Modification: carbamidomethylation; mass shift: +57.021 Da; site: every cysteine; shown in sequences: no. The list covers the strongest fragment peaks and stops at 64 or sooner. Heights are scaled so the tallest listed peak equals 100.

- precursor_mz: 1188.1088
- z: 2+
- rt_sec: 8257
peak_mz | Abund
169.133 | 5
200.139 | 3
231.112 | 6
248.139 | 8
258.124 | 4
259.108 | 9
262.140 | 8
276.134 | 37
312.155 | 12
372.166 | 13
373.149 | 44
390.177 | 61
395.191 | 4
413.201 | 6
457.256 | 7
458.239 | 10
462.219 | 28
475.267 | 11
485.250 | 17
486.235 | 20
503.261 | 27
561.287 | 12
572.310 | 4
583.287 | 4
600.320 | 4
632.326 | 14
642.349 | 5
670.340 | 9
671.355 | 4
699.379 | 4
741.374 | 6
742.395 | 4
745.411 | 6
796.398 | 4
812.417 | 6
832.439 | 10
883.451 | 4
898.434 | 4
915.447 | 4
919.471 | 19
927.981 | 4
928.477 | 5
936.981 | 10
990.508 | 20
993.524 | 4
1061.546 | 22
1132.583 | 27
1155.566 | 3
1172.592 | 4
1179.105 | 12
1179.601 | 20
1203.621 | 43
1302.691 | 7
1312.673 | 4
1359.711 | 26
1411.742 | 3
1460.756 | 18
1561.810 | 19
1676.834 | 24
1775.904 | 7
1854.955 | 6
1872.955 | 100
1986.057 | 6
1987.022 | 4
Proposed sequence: QFNLPVDTTGVAAAASSLAVAEDK 99%
Chemical formula: C103H167N27O37
Calculated mass: 2374.2016 Da
Error: +0.6 ppm
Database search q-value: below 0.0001
Protein match: Bacteriocin (aq_1760, O67639)
Protein positions: 106-129
Taxon: Aquifex aeolicus
Peak labels: 248.139 -> a2; 258.124 -> b2-H2O; 259.108 -> b2-NH3; 262.140 -> y2; 276.134 -> b2; 312.155 -> int(PVD); 372.166 -> b3-H2O; 373.149 -> b3-NH3; 390.177 -> b3; 413.201 -> int(PVDT); 462.219 -> y4; 475.267 -> a4; 485.250 -> b4-H2O; 486.235 -> b4-NH3; 503.261 -> b4; 561.287 -> y5; 583.287 -> b5-NH3; 632.326 -> y6; 671.355 -> y15-H2O++; 699.379 -> b6; 745.411 -> y7; 796.398 -> b7-H2O; 832.439 -> y8; 898.434 -> b8-NH3; 919.471 -> y9; 927.981 -> y20-H2O++; 928.477 -> y20-H2O++ isotope; 936.981 -> y20++; 990.508 -> y10; 993.524 -> y21++; 1061.546 -> y11; 1132.583 -> y12; 1155.566 -> b11-NH3; 1172.592 -> b11; 1179.105 -> parent-H2O++; 1179.601 -> parent-NH3++; 1203.621 -> y13; 1302.691 -> y14; 1359.711 -> y15; 1460.756 -> y16; 1561.810 -> y17; 1676.834 -> y18; 1775.904 -> y19; 1854.955 -> y20-H2O; 1872.955 -> y20

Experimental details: Organism of origin: Aquifex aeolicus. Shotgun proteomic profiling of the chemolithoautotrophic hyperthermophile Aquifex aeolicus grown on hydrogen, thiosulfate and CO2, to check which carbon fixation enzymes (reverse TCA cycle, putative Wood-Ljungdahl-like pathway) are produced. These two runs are duplicate total-protein extracts prepared with the S-Trap method; there is no experimental contrast. Recorded for this sample: strain: VF5; material: cells; medium: SME mineral medium with thiosulfate under H2/CO2; time: late exponential phase; extract: total protein extract (5% SDS), S-Trap digestion. Cleavage enzyme: trypsin. MS/MS on Q Exactive, fragmentation by HCD.